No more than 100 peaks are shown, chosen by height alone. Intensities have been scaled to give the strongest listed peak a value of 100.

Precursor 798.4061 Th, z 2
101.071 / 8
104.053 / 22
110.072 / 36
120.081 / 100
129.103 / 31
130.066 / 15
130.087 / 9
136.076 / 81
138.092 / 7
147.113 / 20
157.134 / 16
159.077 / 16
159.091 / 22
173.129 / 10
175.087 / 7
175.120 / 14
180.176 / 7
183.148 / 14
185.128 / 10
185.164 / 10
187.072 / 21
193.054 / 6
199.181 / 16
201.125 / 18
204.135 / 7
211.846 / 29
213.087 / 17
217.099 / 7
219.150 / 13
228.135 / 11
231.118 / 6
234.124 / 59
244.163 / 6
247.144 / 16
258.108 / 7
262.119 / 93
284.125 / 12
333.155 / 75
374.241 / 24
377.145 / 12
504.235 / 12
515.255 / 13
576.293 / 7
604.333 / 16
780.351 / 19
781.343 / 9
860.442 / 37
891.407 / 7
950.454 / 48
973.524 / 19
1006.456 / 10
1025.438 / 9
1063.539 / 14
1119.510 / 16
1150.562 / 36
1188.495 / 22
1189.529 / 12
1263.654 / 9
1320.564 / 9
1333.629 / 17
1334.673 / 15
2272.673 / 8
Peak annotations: 147.113 (y1 +K) | 204.135 (y2 +G) | 504.235 (y5 +NGE) | 780.351 (y7 +FE) | 950.454 (y9 +GI) | 1063.539 (y10 +I) | 1150.562 (y11 +S) | 1334.673 (y13 +AI) | 262.119 (b2 +NF) | 333.155 (b3 +A) | 129.103 (y1-H2O) | 130.087 (y1-NH3) | 515.255 (b5-H2O) | 234.124 (a2) | 157.134 (AI-CO internal) | 159.077 (GE-CO internal) | 173.129 (IS-CO internal) | 185.128 (AI internal) | 187.072 (GE internal) | 201.125 (IS internal) | 120.081 (immonium F)
Call: NFAISIGIFENGEGK 99%
Formula: C72H110N18O23
Precursor error: -0.9 ppm
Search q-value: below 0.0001
Protein's organism: Bacillus subtilis
Observed mass: 1594.798 Da
Order not shown by the fragments: N1-F2, G7-I8, F9-E10, N11-E13

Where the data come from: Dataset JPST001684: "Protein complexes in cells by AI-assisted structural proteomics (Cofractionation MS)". Organism(s): Bacillus subtilis subsp. subtilis str. 168. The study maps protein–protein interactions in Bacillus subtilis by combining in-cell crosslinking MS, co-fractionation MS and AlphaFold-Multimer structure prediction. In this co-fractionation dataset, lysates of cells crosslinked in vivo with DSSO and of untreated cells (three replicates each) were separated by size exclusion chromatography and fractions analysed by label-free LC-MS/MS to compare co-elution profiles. Conditions of this sample: strain: 168. Peptides were generated by digestion with trypsin. For these measurements the instrument was Q Exactive.